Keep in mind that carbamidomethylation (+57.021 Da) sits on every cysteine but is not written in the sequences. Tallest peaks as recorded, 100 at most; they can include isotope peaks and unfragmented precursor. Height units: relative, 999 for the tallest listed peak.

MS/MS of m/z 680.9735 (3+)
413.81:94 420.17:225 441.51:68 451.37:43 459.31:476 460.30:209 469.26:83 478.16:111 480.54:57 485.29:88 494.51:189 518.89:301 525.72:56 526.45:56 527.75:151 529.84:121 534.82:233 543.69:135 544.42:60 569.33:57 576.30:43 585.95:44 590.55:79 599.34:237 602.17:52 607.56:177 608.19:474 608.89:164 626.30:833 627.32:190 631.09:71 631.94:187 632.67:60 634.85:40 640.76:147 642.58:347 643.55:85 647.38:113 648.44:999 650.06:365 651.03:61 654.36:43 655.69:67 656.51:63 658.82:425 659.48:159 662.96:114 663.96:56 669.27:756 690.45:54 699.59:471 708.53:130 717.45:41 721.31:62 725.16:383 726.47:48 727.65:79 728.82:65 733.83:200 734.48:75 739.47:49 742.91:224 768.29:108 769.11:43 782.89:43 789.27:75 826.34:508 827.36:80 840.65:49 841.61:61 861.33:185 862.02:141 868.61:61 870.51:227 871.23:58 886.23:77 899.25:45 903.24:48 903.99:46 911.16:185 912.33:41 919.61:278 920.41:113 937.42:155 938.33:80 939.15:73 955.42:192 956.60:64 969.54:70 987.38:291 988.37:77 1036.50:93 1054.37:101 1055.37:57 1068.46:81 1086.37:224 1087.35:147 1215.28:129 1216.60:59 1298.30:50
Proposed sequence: SDVWNHFTVETVS(ph)PGSAK
Confidence in the match: almost certain
Molecular formula: C87H130N23O32P
Calculated monoisotopic mass: 2039.8990 Da
Share of listed intensity explained: 54%
Backbone bonds with an ion: 10 of 17
Observed mass: 2039.899 Da
Peak identities: 648.44 p-98^3+; 626.30 y6; 826.34 y8; 459.31 y5; 608.19 b10^2+; 699.59 b12-18^2+; 658.82 b11^2+; 725.16 y7; 650.06 b11-18^2+; 518.89 y14^3+ or y10-18^2+; 987.38 b8; 599.34 b10-18^2+; 534.82 b9-18^2+; 870.51 y15^2+; 742.91 b13-98^2+; 1086.37 b9; 955.42 y9; 494.51 b8^2+; 527.75 y10^2+; 1087.35 b9 13C; 543.69 b9^2+; 708.53 b12^2+; 478.16 y9^2+; 1054.37 y10; 413.81 y8^2+; 1068.46 b9-18; 827.36 y8 13C; 988.37 b8 13C; 886.23 b7; 721.31 b6-18; 1055.37 y10 13C; 602.17 b5; 739.47 b6

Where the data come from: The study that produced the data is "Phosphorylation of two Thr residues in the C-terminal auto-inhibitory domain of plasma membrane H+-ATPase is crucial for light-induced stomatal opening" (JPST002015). The sample material stems from Arabidopsis thaliana. Protease: trypsin. Recorded on LTQ Orbitrap. MS2 resolution: low (0.5 m/z tolerance).